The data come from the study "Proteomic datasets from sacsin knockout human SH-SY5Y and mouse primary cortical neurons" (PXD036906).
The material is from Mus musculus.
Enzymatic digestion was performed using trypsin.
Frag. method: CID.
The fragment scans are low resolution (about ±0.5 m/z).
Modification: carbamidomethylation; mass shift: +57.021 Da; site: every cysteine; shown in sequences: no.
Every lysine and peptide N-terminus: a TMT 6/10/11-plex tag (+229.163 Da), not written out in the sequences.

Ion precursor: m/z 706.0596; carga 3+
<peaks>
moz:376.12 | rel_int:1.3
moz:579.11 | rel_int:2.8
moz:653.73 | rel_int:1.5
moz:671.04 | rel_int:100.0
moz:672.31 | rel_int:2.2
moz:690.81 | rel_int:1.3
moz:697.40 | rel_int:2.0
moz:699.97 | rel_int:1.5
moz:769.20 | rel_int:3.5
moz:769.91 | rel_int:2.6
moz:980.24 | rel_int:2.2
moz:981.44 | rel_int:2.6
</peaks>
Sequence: YADKPAGTYSGGNK
Reliability: tentative
Ion assignments:
- 769.20: y11++
- 579.11: b3+ +YAD